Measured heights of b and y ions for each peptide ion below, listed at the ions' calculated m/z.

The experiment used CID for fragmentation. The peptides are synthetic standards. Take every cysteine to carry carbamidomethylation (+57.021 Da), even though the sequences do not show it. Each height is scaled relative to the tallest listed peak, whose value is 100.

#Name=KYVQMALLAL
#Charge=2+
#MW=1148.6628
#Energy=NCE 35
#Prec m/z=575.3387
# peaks
203.139=15 "y2"
292.166=1 "b2"
316.223=8 "y3"
361.189=1 "b6^2"
391.234=7 "b3"
417.731=2 "b7^2"
429.307=7 "y4"
474.273=31 "b8^2"
500.344=9 "y5"
509.791=100 "b9^2"
519.293=6 "b4"
631.385=3 "y6"
650.333=6 "b5"
721.370=9 "b6"
759.443=3 "y7"
834.454=21 "b7"
858.512=1 "y8"
947.538=43 "b8"
1018.575=15 "b9"
1021.575=1 "y9"

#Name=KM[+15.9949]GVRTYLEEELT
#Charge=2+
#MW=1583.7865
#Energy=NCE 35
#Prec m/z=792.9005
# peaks
233.150=1 "y2"
276.138=1 "b2"
333.159=1 "b3"
345.192=1 "b6^2"
362.192=1 "y3"
426.723=1 "b7^2"
432.228=1 "b4"
483.266=6 "b8^2"
491.235=2 "y4"
547.787=10 "b9^2"
588.329=3 "b5"
620.277=2 "y5"
626.825=2 "y10^2"
655.335=2 "y11^2"
676.829=50 "b11^2"
689.376=3 "b6"
728.853=2 "y12^2"
733.361=100 "y6"
733.371=100 "b12^2"
852.440=6 "b7"
896.425=1 "y7"
965.524=14 "b8"
997.472=1 "y8"
1094.566=13 "b9"
1153.573=2 "y9"
1223.609=6 "b10"
1252.642=1 "y10"
1309.663=5 "y11"
1352.651=5 "b11"
1456.699=6 "y12"
1465.736=1 "b12"

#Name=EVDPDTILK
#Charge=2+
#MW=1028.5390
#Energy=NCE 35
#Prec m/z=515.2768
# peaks
147.113=9 "y1"
229.118=2 "b2"
237.668=1 "y4^2"
260.197=52 "y2"
295.181=2 "y5^2"
343.708=44 "y6^2"
344.145=44 "b3"
373.281=9 "y3"
401.221=28 "y7^2"
441.198=5 "b4"
450.755=3 "y8^2"
474.329=5 "y4"
556.225=2 "b5"
589.356=4 "y5"
657.273=12 "b6"
686.408=24 "y6"
770.357=70 "b7"
801.435=10 "y7"
883.441=100 "b8"
900.504=22 "y8"

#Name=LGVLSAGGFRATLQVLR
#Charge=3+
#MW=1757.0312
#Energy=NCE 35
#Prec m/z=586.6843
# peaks
171.113=1 "b2"
175.119=1 "y1"
194.139=1 "y3^2"
258.169=1 "y4^2"
270.181=11 "b3"
288.203=1 "y2"
365.235=1 "y6^2"
383.265=6 "b4"
387.271=1 "y3"
470.297=3 "b5"
478.804=3 "y8^2"
479.777=4 "b10^2"
515.296=5 "b11^2"
515.330=5 "y4"
541.334=6 "b6"
552.338=2 "y9^2"
565.819=8 "b12^2"
580.849=9 "y10^2"
598.356=1 "b7"
609.359=25 "y11^2"
622.362=1 "b13^2"
628.414=2 "y5"
644.878=33 "y12^2"
655.377=1 "b8"
686.391=1 "b14^2"
688.394=100 "y13^2"
729.462=2 "y6"
735.925=3 "b15^2"
744.936=78 "y14^2"
792.467=1 "b16^2"
794.470=18 "y15^2"
800.499=2 "y7"
802.446=1 "b9"
822.981=23 "y16^2"
956.600=1 "y8"
958.547=1 "b10"
1029.584=1 "b11"
1130.632=1 "b12"
1160.690=1 "y10"
1243.716=1 "b13"
1470.843=1 "b15"

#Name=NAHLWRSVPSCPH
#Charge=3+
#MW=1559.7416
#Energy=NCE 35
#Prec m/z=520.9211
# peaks
156.077=2 "y1"
162.077=1 "b3^2"
186.087=2 "b2"
207.084=1 "y3^2"
253.130=9 "y2"
299.126=19 "y5^2"
323.146=8 "b3"
348.660=1 "y6^2"
389.709=6 "b6^2"
392.176=1 "y7^2"
413.160=3 "y3"
433.225=22 "b7^2"
436.230=8 "b4"
470.227=8 "y8^2"
482.759=57 "b8^2"
500.192=14 "y4"
531.286=1 "b9^2"
563.267=39 "y9^2"
574.802=2 "b10^2"
597.245=100 "y5"
619.809=63 "y10^2"
622.310=3 "b5"
654.817=10 "b11^2"
688.338=53 "y11^2"
696.313=2 "y6"
703.343=3 "b12^2"
723.857=2 "y12^2"
778.411=1 "b6"
783.345=3 "y7"
865.443=1 "b7"
939.447=1 "y8"
964.511=8 "b8"
1125.526=1 "y9"
1148.596=1 "b10"
1238.610=1 "y10"

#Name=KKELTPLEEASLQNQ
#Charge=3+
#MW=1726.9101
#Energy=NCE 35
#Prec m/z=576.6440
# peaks
250.166=1 "b4^2"
257.197=1 "b2"
261.119=10 "y2"
300.689=4 "b5^2"
349.216=1 "b6^2"
386.240=1 "b3"
389.178=2 "y3"
405.758=5 "b7^2"
470.279=5 "b8^2"
499.324=1 "b4"
502.262=1 "y4"
534.800=10 "b9^2"
570.319=7 "b10^2"
589.294=2 "y5"
600.372=3 "b5"
613.835=9 "b11^2"
660.331=2 "y6"
670.377=23 "b12^2"
697.424=1 "b6"
734.406=100 "b13^2"
789.374=2 "y7"
791.428=60 "b14^2"
800.415=6 "y14^2"
918.416=1 "y8"
939.551=1 "b8"
1128.553=1 "y10"
1139.631=1 "b10"
1339.747=1 "b12"

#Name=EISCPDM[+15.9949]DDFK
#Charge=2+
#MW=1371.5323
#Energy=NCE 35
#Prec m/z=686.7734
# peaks
243.134=2 "b2"
294.181=5 "y2"
330.166=2 "b3"
336.139=1 "y5^2"
409.208=2 "y3"
442.179=2 "y7^2"
490.197=4 "b4"
522.194=25 "y8^2"
524.235=5 "y4"
565.710=42 "y9^2"
622.252=1 "y10^2"
671.271=3 "y5"
702.276=1 "b6"
786.297=3 "y6"
849.312=1 "b7"
883.350=100 "y7"
964.339=1 "b8"
1043.381=11 "y8"
1079.366=4 "b9"
1130.413=17 "y9"
1226.434=2 "b10"
1243.497=1 "y10"

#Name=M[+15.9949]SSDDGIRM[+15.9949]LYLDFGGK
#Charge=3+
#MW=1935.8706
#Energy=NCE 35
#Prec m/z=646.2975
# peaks
204.134=1 "y2"
235.075=13 "b2"
261.156=5 "y3"
262.129=1 "y5^2"
318.671=1 "y6^2"
322.107=1 "b3"
400.203=3 "y7^2"
408.224=33 "y4"
437.134=5 "b4"
439.687=4 "b8^2"
456.745=3 "y8^2"
513.205=8 "b9^2"
523.251=13 "y5"
530.263=7 "y9^2"
552.161=6 "b5"
569.747=14 "b10^2"
608.313=30 "y10^2"
636.335=50 "y6"
651.279=3 "b11^2"
693.366=58 "y12^2"
707.821=5 "b12^2"
722.266=3 "b7"
750.879=14 "y13^2"
765.334=14 "b13^2"
799.398=35 "y7"
808.393=27 "y14^2"
851.909=100 "y15^2"
867.379=5 "b15^2"
878.367=8 "b8"
895.425=34 "y16^2"
895.890=34 "b16^2"
912.483=7 "y8"
1025.403=1 "b9"
1059.518=2 "y9"
1138.487=1 "b10"
1215.619=1 "y10"
1385.725=1 "y12"

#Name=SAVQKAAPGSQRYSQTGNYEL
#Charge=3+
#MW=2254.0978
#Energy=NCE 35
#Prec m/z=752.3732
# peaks
258.145=1 "b3"
261.145=4 "y2"
293.171=5 "b6^2"
377.216=1 "b8^2"
386.203=1 "b4"
424.208=4 "y3"
449.243=1 "b10^2"
513.272=2 "b11^2"
514.298=2 "b5"
538.251=3 "y4"
585.336=3 "b6"
591.323=11 "b12^2"
595.272=4 "y5"
615.791=3 "y10^2"
656.373=17 "b7"
672.855=19 "b13^2"
679.820=5 "y11^2"
696.320=18 "y6"
716.371=15 "b14^2"
723.336=4 "y12^2"
751.847=1 "y13^2"
780.400=53 "b15^2"
800.374=20 "y14^2"
824.378=4 "y7"
830.924=25 "b16^2"
835.892=1 "y15^2"
859.434=10 "b17^2"
871.411=2 "y16^2"
897.479=2 "b10"
911.411=4 "y8"
916.456=49 "b18^2"
935.458=2 "y17^2"
997.988=100 "b19^2"
1025.537=1 "b11"
1049.022=4 "y19^2"
1062.509=46 "b20^2"
1074.474=3 "y9"
1084.540=1 "y20^2"
1181.639=1 "b12"
1230.575=1 "y10"
1358.634=1 "y11"
1445.666=1 "y12"

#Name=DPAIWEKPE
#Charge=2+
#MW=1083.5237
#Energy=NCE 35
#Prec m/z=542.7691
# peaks
213.087=6 "b2"
245.113=14 "y2"
251.629=1 "y4^2"
284.124=48 "b3"
344.669=2 "y5^2"
373.208=11 "y3"
397.208=46 "b4"
401.211=1 "y6^2"
420.716=1 "b7^2"
436.729=3 "y7^2"
469.243=3 "b8^2"
485.256=5 "y8^2"
502.251=18 "y4"
583.287=14 "b5"
688.330=100 "y5"
712.330=14 "b6"
801.414=17 "y6"
840.425=13 "b7"
872.451=5 "y7"
937.478=1 "b8"
969.504=1 "y8"

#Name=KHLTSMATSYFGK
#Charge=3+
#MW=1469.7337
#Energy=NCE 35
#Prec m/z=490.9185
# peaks
147.113=1 "y1"
176.105=1 "y3^2"
190.126=1 "b3^2"
204.134=2 "y2"
240.650=1 "b4^2"
257.637=1 "y4^2"
266.161=4 "b2"
284.166=3 "b5^2"
301.153=3 "y5^2"
349.686=19 "b6^2"
351.203=24 "y3"
351.676=24 "y6^2"
379.245=6 "b3"
385.205=39 "b7^2"
387.195=5 "y7^2"
435.729=30 "b8^2"
452.715=8 "y8^2"
479.245=100 "b9^2"
480.293=8 "b4"
496.231=1 "y9^2"
514.266=25 "y4"
546.755=7 "y10^2"
560.776=5 "b10^2"
567.325=7 "b5"
601.298=50 "y5"
603.297=3 "y11^2"
634.311=3 "b11^2"
662.821=78 "b12^2"
671.827=8 "y12^2"
698.365=19 "b6"
702.346=60 "y6"
769.403=17 "b7"
773.383=29 "y7"
870.450=2 "b8"
904.423=2 "y8"
957.482=1 "b9"
991.455=1 "y9"
1092.503=1 "y10"
1120.546=1 "b10"

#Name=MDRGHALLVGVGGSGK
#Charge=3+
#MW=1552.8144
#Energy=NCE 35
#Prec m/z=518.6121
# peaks
147.113=1 "y1"
202.092=1 "b3^2"
203.108=1 "y5^2"
204.134=1 "y2"
247.075=1 "b2"
281.153=1 "y7^2"
291.166=1 "y3"
299.132=4 "b5^2"
330.687=4 "y8^2"
334.650=18 "b6^2"
348.188=5 "y4"
387.229=11 "y9^2"
391.192=77 "b7^2"
403.176=2 "b3"
405.209=18 "y5"
447.734=80 "b8^2"
460.197=2 "b4"
479.290=2 "y11^2"
497.269=100 "b9^2"
504.278=20 "y6"
525.779=6 "b10^2"
561.299=78 "y7"
575.313=23 "b11^2"
576.330=2 "y13^2"
597.256=7 "b5"
603.824=15 "b12^2"
632.335=6 "b13^2"
654.381=3 "y14^2"
660.367=50 "y8"
668.293=7 "b6"
675.851=2 "b14^2"
704.362=5 "b15^2"
711.894=1 "y15^2"
773.452=30 "y9"
781.377=8 "b7"
886.536=5 "y10"
894.461=5 "b8"
957.573=1 "y11"
993.530=1 "b9"
1050.551=1 "b10"